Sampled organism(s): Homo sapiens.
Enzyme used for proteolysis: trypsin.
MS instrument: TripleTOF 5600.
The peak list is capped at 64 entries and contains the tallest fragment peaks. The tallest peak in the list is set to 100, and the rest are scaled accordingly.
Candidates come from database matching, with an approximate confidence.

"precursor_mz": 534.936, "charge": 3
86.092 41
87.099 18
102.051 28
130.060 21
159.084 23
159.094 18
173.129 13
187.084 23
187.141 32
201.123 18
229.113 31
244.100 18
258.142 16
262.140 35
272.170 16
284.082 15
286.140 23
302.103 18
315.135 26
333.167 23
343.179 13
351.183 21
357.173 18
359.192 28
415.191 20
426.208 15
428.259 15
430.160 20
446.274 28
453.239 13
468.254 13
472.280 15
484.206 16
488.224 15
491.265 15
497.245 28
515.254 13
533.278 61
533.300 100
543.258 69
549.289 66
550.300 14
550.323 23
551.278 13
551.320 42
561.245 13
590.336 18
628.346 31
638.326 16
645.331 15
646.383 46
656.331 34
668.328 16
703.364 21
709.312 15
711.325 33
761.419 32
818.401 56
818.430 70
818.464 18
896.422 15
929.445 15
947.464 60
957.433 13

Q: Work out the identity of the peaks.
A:
- 262.140: y2
- 533.300: y5
- 646.383: y6
- 818.430: y8
- 947.464: y9
- 497.245: y14^3+
- 286.140: b3
- 357.173: b4
- 543.258: b5
- 656.331: b6
- 957.433: b9
- 929.445: y9-H2O
- 638.326: b6-H2O
- 201.123: a2
- 258.142: a3
- 628.346: a6
- 159.094: immonium W

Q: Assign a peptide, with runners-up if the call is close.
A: {"LDGAWLEGDLSLADK": "99%"}